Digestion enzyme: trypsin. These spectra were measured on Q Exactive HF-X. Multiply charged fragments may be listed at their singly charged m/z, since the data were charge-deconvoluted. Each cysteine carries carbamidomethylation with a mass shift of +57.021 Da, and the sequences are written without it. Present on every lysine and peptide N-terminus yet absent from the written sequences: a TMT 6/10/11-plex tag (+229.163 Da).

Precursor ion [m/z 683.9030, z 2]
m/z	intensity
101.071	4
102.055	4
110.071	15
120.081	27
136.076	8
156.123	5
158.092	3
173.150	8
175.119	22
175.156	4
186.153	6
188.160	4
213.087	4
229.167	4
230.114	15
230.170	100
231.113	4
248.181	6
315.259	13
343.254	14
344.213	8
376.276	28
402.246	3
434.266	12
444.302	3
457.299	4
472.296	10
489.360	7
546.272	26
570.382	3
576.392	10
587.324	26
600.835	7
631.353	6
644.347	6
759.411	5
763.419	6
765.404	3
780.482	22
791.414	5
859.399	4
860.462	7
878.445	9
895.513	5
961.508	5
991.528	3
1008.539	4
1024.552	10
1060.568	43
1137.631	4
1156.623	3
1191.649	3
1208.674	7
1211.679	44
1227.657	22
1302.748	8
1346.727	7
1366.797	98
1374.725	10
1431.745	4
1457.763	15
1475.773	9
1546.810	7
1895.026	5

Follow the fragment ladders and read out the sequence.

The precursor ion (m/z 683.9030, charge 2+) has a neutral mass of 1365.791 Da.

From a start of water plus a proton (19.018), the y ions read from the C-terminal end:
y1 376.276: +357.258 = K(+229.16)
y2 489.360: +113.084 = L/I
y3 576.392: +87.032 = S
y5 780.482: +204.090 = perhaps F + G (order unknown)
y6 895.513: +115.031 = D
y7 1024.552: +129.039 = E
Subtracting the last y ion from MH+: 342.25 = L/I with the terminal +229.16

b series, N-terminal end first, starting from the mass of a proton (1.007):
b1 343.254: +342.247 = L/I with the terminal +229.16
b2 472.296: +129.042 = E
b3 587.324: +115.028 = D
b4 644.347: +57.023 = G
b5 791.414: +147.067 = F
b6 878.445: +87.031 = S
b7 991.528: +113.083 = L/I
Taking water and the last b ion from MH+ leaves 357.26 = K(+229.16)

IEDGFSLK, calculated mass 1365.791 Da, is the peptide that was matched. These steps cannot tell L from I.

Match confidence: 99%
What each peak is: 230.170 intact tag, 1366.797 p, 376.276 y1, 120.081 imm. F, 587.324 b3, 780.482 y5, 343.254 b1, 315.259 a1, 1024.552 y7, 576.392 y3, 472.296 b2, 878.445 b6, 489.360 y2, 763.419 a5, 644.347 b4, 791.414 b5, 895.513 y6, 102.055 imm. E, 444.302 a2, 991.528 b7